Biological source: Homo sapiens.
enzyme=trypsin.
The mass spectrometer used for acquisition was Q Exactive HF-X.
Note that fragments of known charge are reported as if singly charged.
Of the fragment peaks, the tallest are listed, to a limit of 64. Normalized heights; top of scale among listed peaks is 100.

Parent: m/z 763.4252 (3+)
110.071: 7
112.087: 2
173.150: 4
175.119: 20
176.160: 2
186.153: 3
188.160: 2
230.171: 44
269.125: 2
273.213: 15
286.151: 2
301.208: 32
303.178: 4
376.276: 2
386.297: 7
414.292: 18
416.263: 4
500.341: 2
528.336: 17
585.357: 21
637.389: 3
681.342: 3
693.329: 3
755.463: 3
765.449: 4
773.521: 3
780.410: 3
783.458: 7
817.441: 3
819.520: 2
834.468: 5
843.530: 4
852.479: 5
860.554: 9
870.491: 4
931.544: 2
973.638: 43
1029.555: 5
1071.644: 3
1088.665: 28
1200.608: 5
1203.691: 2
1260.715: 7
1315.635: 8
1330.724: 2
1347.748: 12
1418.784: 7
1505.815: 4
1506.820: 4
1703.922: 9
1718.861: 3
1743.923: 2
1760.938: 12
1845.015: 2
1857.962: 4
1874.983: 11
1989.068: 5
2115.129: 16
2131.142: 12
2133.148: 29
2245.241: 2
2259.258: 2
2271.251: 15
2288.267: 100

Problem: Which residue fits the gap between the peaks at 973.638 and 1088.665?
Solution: The residue mass of aspartate (D) is 115.027, which matches the gap of 115.027.

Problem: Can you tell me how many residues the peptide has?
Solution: The peptide is 18 residues long.

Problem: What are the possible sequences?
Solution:
1. (+229.16)-AINGPTSASGDDISK(+229.16)LQR (prob. 0.99)

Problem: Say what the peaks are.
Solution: immonium R-NH3 at 112.087, y1 at 175.119, cleaved tag at 230.171, internal NGP at 269.125, a1 at 273.213, y2-NH3 at 286.151, b1 at 301.208, y2 at 303.178, a2 at 386.297, b2 at 414.292, y3 at 416.263, a3 at 500.341, b3 at 528.336, b4 at 585.357, a6 at 755.463, b6-H2O at 765.449, y4 at 773.521, b6 at 783.458, y5-NH3 at 843.530, b7-H2O at 852.479, y5 at 860.554, b7 at 870.491, y6 at 973.638, y7-NH3 at 1071.644, y7 at 1088.665, b11 at 1200.608, y8 at 1203.691, y9 at 1260.715, b12 at 1315.635, y10-NH3 at 1330.724, y10 at 1347.748, y11 at 1418.784, y12 at 1505.815, y12 M+1 at 1506.820, y14 at 1703.922, y15-NH3 at 1743.923, y15 at 1760.938, y16-NH3 at 1857.962, y16 at 1874.983, precursor at 2288.267

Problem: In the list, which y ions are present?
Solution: y1, y2, y3, y4, y5, y6, y7, y8, y9, y10, y11, y12, y14, y15 and y16.

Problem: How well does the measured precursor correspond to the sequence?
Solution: Taking 763.4252 as the calculated m/z, the error equals 0.0 ppm.

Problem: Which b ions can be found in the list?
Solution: b1, b2, b3, b4, b6, b7, b11 and b12.